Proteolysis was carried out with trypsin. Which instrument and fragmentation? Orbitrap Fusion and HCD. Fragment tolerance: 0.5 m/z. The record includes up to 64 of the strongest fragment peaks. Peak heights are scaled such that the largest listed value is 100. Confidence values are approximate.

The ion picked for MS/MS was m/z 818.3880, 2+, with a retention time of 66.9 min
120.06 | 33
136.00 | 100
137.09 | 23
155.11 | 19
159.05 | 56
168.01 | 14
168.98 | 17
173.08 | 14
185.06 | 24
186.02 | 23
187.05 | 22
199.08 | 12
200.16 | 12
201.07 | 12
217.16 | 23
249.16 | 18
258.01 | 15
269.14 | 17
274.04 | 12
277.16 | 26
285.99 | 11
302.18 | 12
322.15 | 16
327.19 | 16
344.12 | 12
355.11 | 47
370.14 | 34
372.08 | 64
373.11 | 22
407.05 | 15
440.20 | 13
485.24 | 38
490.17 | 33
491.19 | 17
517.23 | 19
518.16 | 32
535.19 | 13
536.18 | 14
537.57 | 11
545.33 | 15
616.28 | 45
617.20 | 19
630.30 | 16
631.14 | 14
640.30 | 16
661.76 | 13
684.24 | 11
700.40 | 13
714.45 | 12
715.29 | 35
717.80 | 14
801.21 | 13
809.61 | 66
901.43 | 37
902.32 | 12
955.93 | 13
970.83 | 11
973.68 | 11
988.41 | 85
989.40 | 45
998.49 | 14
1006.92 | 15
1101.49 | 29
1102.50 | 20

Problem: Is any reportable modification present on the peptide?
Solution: Yes. The peptide carries the following: a heavy SILAC label on K13.

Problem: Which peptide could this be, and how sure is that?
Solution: QGWYLSWVMDTNK(+8) - 99%

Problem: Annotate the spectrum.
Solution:
- imm. Y, 136.00
- y(1), 155.11
- imm. W, 159.05
- b(2)-H2O, 168.01
- b(2)-NH3, 168.98
- b(2), 186.02
- y(2), 269.14
- a(3), 344.12
- b(3)-NH3, 355.11
- y(3), 370.14
- b(3), 372.08
- b(3) M+1, 373.11
- y(4), 485.24
- b(4)-H2O, 517.23
- b(4)-NH3, 518.16
- b(4), 535.19
- y(5), 616.28
- y(5) M+1, 617.20
- b(5)-H2O, 630.30
- y(6), 715.29
- parent-H2O^2, 809.61
- y(7), 901.43
- y(7) M+1, 902.32
- y(8), 988.41
- y(8) M+1, 989.40
- y(9), 1101.49
- y(9) M+1, 1102.50

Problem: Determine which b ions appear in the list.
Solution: b2, b3 and b4.